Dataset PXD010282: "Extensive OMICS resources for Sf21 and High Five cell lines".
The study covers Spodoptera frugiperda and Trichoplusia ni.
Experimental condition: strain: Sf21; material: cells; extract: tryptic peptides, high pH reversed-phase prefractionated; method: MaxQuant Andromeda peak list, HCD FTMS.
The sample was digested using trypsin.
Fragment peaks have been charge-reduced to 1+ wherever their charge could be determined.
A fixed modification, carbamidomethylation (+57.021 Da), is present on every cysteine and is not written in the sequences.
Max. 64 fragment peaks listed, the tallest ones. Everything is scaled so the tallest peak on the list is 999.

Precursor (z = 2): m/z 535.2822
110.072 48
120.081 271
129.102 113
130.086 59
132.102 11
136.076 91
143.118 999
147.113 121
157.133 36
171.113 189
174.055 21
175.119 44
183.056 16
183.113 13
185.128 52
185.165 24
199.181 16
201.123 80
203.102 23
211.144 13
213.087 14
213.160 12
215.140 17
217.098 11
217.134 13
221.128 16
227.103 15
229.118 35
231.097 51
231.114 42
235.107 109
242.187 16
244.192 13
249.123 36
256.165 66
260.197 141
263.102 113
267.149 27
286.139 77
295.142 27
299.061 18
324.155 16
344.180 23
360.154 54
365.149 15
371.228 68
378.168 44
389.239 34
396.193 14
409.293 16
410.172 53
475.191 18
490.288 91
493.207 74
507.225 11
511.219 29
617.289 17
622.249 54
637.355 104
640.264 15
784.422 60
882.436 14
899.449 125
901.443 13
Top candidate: GIDFFTELK (near certain)
Modifications: none; Calculated mass: 1068.5492 Da; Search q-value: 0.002; Specificity: one end was not made by the enzyme
Explained peaks:
ion	m/z
y1+	147.113
y2+	260.197
y3+	389.239
y4+	490.288
y5+	637.355
y6+	784.422
y7+	899.449
b2+	171.113
b3+	286.139
y1-H2O+	129.102
y1-NH3+	130.086
y2-H2O+	242.187
y3-H2O+	371.228
a2+	143.118
internal-ID-CO	201.123
internal-TE-CO	203.102
internal-TE-H2O	213.087
internal-FT-CO	221.128
internal-ID	229.118
internal-TE	231.097
internal-FT-H2O	231.114
internal-DF-CO	235.107
internal-FT	249.123
internal-DF	263.102
internal-FF-CO	267.149
internal-FF	295.142
internal-TEL	344.180
internal-FTE-H2O	360.154
internal-FTE	378.168
internal-FFT	396.193
internal-DFF	410.172
internal-DFFT	511.219
F immonium	120.081